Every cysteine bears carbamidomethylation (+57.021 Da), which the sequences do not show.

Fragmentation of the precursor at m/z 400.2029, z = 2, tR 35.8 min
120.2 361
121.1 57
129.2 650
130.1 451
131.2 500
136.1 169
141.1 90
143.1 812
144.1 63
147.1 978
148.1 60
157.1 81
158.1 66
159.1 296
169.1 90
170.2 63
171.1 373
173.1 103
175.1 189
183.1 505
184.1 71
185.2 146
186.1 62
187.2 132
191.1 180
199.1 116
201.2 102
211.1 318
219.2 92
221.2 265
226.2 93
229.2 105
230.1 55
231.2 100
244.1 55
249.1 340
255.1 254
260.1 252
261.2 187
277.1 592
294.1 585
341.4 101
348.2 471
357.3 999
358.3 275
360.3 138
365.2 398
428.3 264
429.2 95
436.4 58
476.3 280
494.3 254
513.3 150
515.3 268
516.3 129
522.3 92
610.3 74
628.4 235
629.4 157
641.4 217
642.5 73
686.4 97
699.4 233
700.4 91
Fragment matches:
120.2  imm. F
129.2  y1-H2O
131.2  a2
141.1  b2-H2O
147.1  y1
159.1  b2
294.1  y2
365.2  y3
476.3  y4-H2O
494.3  y4
641.4  y5
642.5  y5 13C
Sequence: GTFEAFK
Posterior probability: 99%
Elemental formula: C38H54N8O11; Calculated monoisotopic mass: 798.3912 Da; Precursor mass error: +0.1 ppm; Intensity explained: 31%; Cleavages seen: 5 of 6; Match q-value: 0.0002; Organism: Mycolicibacterium smegmatis; Precursor neutral mass: 798.391 Da

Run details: The biological source of the sample is Mycolicibacterium smegmatis. Cells grown in 7H9 to OD600 0.8, lysed by lysozyme, bead-beating and sonication; proteins run briefly on SDS-PAGE, in-gel trypsin digestion; nanoLC on Orbitrap Fusion, HCD, label-free. Sample details: material: whole cells; medium: Middlebrook 7H9; time: mid-exponential phase (OD600 0.8); genotype: nagA deletion mutant. Protein cleavage by trypsin. The mass spectrometer used for acquisition was Orbitrap Fusion. Fragment tolerance: 0.5 m/z.